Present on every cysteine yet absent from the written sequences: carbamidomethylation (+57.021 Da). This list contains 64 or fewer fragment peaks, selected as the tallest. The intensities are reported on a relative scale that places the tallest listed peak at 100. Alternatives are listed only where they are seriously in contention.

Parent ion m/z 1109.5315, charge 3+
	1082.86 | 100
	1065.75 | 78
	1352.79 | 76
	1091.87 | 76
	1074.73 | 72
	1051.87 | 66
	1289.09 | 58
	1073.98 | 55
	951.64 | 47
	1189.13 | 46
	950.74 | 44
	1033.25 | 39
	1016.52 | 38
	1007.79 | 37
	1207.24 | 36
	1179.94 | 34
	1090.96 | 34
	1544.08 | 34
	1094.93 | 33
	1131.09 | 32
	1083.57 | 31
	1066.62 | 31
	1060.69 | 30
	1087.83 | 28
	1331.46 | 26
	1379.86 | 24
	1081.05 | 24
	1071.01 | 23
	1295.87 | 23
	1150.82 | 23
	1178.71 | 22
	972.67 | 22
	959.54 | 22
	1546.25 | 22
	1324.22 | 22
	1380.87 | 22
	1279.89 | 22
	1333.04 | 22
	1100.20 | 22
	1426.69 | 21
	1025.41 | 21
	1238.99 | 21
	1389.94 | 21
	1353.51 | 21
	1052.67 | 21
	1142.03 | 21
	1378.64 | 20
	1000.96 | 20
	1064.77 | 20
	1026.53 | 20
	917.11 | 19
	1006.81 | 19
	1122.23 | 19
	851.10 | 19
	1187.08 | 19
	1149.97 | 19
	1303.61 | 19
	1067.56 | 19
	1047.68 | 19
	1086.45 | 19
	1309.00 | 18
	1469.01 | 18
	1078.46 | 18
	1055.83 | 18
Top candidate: DDSSAFGAYLHMGGRIGVLTVLN(deam)GTTDEETAK
P(correct): 0.25
Lower-ranked matches: DDSSAFGAYLHMGGR(cit)IGVLTVLNGTTDEETAK 0.05; other 0.70
Too few site-determining ions to place the modification firmly.
Identified fragments (top candidate):
ion	m/z
y9	951.64
y18(2+)	959.54
b20(2+)	1025.41
y30(3+)	1033.25
b21(2+)	1074.73
b22(2+)	1131.09
y22(2+)	1150.82
y11 or b23-H2O(2+)	1179.94
y23(2+)	1207.24
y24(2+)	1289.09
b12	1295.87
y25(2+)	1324.22
b13 or y26(2+)	1352.79
y13	1379.86
y13 M+1	1380.87
y27(2+)	1426.69

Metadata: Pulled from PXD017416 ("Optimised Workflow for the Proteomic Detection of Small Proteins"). The sample derives from Bacillus subtilis subsp. subtilis str. 168. Digest: trypsin. Ion dissociation was performed by CID. Expect fragment mass errors of up to 0.5 m/z.